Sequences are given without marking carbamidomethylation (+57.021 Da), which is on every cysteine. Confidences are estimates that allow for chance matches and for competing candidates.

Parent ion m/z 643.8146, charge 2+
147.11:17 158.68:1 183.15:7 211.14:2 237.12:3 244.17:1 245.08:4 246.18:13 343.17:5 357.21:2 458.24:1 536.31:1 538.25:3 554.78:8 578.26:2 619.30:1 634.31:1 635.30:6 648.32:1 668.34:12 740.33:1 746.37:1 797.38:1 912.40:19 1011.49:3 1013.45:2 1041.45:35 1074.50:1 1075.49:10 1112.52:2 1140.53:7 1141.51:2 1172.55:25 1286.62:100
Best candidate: RGEPLDEDEVK
Assignment confidence: very high, 99%
Also possible: none
Chemical formula: C53H87N15O22 | Theoretical neutral mass: 1285.6150 Da | Precursor error: -0.3 ppm | Intensity explained: 78% | Backbone bonds with an ion: 6 of 10 | Order not shown by the fragments: R1-E3, P4-D6
Identified fragments: y1 (147.11), internal PL-28 (183.15), internal PL (211.14), internal DE (245.08), y2 (246.18), b3 (343.17), y3-18 (357.21), y5 (619.30), prec-17^2 (635.30), b6 (668.34), b7 (797.38), b8 (912.40), a9 (1013.45), b9 (1041.45), y10-18 (1112.52), b10 (1140.53), prec (1286.62)

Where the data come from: Biological source: Caenorhabditis elegans. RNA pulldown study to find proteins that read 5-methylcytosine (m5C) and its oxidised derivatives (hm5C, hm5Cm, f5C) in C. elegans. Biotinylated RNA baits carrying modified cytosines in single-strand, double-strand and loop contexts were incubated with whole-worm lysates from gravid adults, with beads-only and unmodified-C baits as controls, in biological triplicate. Sample conditions: material: whole worm lysate, RNA bait pulldown; time: gravid adult; medium: NGM plates with E. coli HB101. The peptides come from proteins digested with trypsin. The instrument in this experiment was Q Exactive. Peaks come from MaxQuant's processed lists, in which most multiply charged fragments are given as 1+.